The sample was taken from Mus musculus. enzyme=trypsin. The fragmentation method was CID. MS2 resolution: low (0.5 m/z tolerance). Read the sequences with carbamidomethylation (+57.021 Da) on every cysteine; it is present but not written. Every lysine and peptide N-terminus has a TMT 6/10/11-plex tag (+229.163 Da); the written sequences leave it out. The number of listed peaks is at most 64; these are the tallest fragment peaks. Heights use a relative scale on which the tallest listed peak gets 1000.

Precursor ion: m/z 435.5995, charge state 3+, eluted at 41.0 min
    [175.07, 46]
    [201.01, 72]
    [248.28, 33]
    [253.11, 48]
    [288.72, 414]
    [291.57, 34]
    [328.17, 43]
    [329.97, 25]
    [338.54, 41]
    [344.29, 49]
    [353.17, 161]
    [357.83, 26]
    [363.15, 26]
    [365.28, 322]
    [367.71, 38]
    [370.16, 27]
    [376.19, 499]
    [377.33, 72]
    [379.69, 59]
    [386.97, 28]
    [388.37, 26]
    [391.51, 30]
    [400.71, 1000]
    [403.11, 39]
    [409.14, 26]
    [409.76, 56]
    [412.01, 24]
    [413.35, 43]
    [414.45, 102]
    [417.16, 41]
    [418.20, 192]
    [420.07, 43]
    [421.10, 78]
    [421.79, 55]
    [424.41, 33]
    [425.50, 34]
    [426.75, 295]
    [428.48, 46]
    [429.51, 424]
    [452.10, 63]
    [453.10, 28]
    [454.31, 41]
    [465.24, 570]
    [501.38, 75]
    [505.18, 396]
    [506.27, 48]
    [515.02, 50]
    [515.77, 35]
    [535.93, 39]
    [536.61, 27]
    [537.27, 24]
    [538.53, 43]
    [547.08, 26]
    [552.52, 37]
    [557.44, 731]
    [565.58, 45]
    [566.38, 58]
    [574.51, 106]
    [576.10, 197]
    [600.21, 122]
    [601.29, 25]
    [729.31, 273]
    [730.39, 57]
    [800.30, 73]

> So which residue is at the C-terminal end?
It is lysine (K).

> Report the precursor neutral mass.
Applying (m/z − 1.00728) × 3 yields 1303.777 Da.

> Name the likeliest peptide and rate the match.
ALSVEAEK, probability 0.98

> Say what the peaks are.
288.72,y3 2+
353.17,y4 2+
365.28,b5 2+
376.19,y1
377.33,y1 iso1
400.71,b6 2+
414.45,b2
429.51,precursor-H2O 3+
465.24,b7 2+
505.18,y2
506.27,y2 iso1
576.10,y3
600.21,b4
601.29,b4 iso1
729.31,b5
730.39,b5 iso1
800.30,b6

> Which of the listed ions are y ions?
y1, y2, y3 and y4.

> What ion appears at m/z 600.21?
The ion b4 gives the peak at m/z 600.21; it corresponds to the first 4 residues (ALSV), charge 1+.

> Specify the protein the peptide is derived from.
RNA-binding protein Ro60 (RO60, O08848), residues 217 to 224.